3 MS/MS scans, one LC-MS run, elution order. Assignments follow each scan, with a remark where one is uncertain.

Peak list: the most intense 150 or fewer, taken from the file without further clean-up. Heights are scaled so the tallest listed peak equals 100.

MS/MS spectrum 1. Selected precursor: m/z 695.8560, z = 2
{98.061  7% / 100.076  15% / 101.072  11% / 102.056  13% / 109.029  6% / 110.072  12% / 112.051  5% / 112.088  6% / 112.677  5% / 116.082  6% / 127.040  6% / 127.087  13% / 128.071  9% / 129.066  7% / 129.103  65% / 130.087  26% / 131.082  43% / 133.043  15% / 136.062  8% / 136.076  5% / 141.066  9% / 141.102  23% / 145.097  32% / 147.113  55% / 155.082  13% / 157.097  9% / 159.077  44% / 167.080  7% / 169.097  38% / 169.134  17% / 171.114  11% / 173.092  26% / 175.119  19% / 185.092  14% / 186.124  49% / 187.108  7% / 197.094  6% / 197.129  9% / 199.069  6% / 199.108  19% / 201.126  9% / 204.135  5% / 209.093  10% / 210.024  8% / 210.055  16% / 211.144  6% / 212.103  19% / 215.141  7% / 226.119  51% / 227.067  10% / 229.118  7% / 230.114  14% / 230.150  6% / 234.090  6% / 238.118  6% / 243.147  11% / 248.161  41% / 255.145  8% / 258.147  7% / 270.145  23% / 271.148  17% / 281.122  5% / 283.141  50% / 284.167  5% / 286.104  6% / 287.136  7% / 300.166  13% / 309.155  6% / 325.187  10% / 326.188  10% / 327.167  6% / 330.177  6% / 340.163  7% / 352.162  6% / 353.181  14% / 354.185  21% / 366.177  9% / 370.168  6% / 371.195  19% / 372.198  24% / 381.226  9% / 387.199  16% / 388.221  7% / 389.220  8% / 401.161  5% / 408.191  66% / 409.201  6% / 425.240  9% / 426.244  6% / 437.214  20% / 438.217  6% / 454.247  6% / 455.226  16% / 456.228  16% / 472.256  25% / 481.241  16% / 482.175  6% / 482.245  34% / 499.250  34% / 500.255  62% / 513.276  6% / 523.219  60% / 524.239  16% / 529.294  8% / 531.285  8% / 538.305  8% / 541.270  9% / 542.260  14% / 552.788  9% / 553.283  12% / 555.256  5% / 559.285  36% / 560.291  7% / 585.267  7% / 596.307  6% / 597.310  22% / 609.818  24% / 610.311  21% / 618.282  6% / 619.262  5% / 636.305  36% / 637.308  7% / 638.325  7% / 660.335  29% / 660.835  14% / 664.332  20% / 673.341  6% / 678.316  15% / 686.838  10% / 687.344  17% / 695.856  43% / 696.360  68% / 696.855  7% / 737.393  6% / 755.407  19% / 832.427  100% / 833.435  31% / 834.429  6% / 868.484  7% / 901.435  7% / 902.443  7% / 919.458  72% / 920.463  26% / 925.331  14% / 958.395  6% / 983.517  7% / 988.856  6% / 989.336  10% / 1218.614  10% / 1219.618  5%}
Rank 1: ATGGK[Carbamidomethyl]SPVIDC[Carbamidomethyl]TK, 90%
Calculated mass: 1389.6922 Da; Error: +3.8 ppm; Share of listed intensity explained: 54%
What each peak is: y1-H2O (129.10) | y1-NH3 (130.09) | int TG-CO (131.08) | C(cam) immonium (133.04) | int TG-H2O (141.07) | a2 (145.10) | y1 (147.11) | b2-H2O (155.08) | int SP-CO (157.10) | int TG (159.08) | int SP-H2O (167.08) | int PV-CO (169.13) | b2 (173.09) | int SP (185.09) | int PV (197.13) | int ID-CO (201.13) | b3-H2O (212.10) | int ID (229.12) | b3 (230.11) | y2-H2O (230.15) | int GK[Carbamidomethyl] (243.15) | y2 (248.16) | b4 (287.14) | int GGK[Carbamidomethyl] (300.17) | int GK[Carbamidomethyl]S (330.18) | int GGK[Carbamidomethyl]S (387.20) | y3 (408.19) | int PVID (425.24) | b5-H2O (454.25) | b5-NH3 (455.23) | b5 (472.26) | y4 (523.22) | a6 (531.29) | b6-H2O (541.27) | b6-NH3 (542.26) | y9^2+ (552.79) | b6 (559.29) | b6 isotope (560.29) | int PVIDC[Carbamidomethyl] (585.27) | y11^2+ (609.82) | y5 (636.31) | y5 isotope (637.31) | b7-H2O (638.33) | y12^2+ (660.34) | y12^2+ isotope (660.84) | precursor-NH3^2+ (687.34) | precursor^2+ (695.86) | precursor^2+ isotope (696.36) | b8-H2O (737.39) | b8 (755.41) | y7 (832.43) | y7 isotope (833.44) | b9 (868.48) | y8-H2O (901.44) | y8-H2O isotope (902.44) | y8 (919.46) | y8 isotope (920.46) | b10 (983.52) | y11 (1218.61) | y11 isotope (1219.62)

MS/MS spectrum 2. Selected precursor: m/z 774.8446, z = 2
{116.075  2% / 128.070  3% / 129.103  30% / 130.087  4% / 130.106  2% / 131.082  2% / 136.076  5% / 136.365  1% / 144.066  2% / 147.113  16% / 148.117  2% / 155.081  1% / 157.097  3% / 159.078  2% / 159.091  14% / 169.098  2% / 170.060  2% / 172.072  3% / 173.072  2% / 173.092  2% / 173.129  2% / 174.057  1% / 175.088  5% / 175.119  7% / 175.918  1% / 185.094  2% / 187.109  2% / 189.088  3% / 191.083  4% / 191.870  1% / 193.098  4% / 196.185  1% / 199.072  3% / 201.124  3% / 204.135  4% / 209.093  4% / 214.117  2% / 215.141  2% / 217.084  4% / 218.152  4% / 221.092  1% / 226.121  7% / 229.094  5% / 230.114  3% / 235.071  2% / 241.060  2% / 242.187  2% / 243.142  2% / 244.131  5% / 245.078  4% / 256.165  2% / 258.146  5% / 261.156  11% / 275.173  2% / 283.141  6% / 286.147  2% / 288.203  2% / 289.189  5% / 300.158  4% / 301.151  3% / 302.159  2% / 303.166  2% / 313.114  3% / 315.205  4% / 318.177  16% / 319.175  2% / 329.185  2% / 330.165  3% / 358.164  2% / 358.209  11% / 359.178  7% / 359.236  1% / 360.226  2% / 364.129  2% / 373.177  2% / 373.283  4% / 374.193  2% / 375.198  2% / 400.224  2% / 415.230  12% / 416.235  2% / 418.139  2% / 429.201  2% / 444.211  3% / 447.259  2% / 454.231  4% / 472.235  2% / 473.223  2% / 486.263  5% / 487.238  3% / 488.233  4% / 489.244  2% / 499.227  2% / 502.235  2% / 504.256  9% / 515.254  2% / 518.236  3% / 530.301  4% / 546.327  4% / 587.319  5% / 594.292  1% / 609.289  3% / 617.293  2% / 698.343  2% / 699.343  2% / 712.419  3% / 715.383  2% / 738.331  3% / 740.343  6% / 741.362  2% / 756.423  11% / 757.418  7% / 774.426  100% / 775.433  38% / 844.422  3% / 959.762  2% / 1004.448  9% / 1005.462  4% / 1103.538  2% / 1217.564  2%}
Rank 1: DTNGGVC[Carbamidomethyl]EQTAGPGGK as its M+1 isotope, 99%
Calculated mass: 1546.6682 Da; Share of listed intensity explained: 31%
What each peak is: y1-H2O (129.10) | y1-NH3 (130.09) | y1-H2O isotope (130.11) | y1 (147.11) | y1 isotope (148.12) | y2-NH3 (187.11) | a2 (189.09) | b2-H2O (199.07) | y2 (204.14) | int GGV (214.12) | b2 (217.08) | int AGP (226.12) | int NGG (229.09) | int TAG (230.11) | y3-NH3 (244.13) | y3 (261.16) | int AGPG (283.14) | int QTA (301.15) | b3-H2O (313.11) | y4 (358.21) | y5 (415.23) | y5 isotope (416.24) | int C[Carbamidomethyl]EQ (418.14) | y6 (486.26) | y7 (587.32) | y13^2+ (609.29) | y8-NH3 (698.34) | y8-NH3 isotope (699.34) | y8 (715.38) | y9 (844.42) | y10 (1004.45) | y11 (1103.54) | y13 (1217.56)

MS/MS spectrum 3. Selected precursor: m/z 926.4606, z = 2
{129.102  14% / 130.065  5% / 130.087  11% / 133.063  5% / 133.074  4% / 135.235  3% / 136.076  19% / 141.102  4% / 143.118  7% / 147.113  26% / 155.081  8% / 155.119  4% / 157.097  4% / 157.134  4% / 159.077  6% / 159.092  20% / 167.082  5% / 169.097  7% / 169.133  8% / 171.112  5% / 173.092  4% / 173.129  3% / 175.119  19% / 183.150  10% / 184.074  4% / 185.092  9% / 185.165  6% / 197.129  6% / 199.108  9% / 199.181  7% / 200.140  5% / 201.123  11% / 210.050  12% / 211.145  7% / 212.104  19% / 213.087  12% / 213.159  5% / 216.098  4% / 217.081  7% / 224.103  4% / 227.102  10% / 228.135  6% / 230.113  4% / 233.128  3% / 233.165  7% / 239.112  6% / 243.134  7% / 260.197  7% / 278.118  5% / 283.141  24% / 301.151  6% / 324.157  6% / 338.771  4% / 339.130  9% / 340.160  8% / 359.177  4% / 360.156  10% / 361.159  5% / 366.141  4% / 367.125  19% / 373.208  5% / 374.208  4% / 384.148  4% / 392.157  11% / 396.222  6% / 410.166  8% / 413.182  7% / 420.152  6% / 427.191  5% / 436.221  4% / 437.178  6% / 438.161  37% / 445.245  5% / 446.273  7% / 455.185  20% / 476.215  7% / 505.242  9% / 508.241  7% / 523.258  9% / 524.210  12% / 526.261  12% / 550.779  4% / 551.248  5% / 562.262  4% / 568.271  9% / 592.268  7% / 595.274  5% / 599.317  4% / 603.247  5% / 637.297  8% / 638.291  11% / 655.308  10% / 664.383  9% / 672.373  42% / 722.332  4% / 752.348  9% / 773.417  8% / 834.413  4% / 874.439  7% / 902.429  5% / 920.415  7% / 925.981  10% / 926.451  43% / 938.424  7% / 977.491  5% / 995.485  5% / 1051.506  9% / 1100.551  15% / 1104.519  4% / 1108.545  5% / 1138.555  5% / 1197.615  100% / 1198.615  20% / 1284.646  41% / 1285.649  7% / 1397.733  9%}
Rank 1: N[Deamidated]GPNALSPPETTPEWIK, 75% or NGPN[Deamidated]ALSPPETTPEWIK, 20%
The fragments leave the site open.
What each peak is, assuming the first: y1-H2O (129.10) | y1-NH3 (130.09) | y1 (147.11) | int GP (155.08) | int SP-CO (157.10) | W immonium (159.09) | int SP-H2O (167.08) | int TP-CO (171.11) | int LS-CO (173.13) | int SP (185.09) | int TP (199.11) | int LS (201.12) | int PN (212.10) | int PE (227.10) | y2 (260.20) | int PNA (283.14) | int PPE (324.16) | int GPNA (340.16) | b4-H2O (366.14) | b4-NH3 (367.13) | b4 (384.15) | int PNAL (396.22) | int PEW (413.18) | a5 (427.19) | b5-H2O (437.18) | b5-NH3 (438.16) | y3 (446.27) | b5 (455.19) | y9^2+ (550.78) | b6-NH3 (551.25) | b6 (568.27) | y10^2+ (599.32) | b7-H2O (637.30) | b7 (655.31) | y5 (672.37) | b8 (752.35) | y6 (773.42) | y9 (1100.55) | y10 (1197.62) | y10 isotope (1198.62) | y11 (1284.65) | y11 isotope (1285.65) | y12 (1397.73)

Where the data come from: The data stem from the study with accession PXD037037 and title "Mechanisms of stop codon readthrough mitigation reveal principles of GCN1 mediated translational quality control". Species listed for the study: Caenorhabditis elegans and Homo sapiens. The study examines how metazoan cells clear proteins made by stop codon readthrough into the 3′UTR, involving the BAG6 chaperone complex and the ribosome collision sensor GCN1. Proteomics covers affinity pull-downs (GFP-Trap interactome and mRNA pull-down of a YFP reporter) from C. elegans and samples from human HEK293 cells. Proteins were subjected to digestion with trypsin. The instrument in this experiment was Q Exactive HF; ions were fragmented by HCD.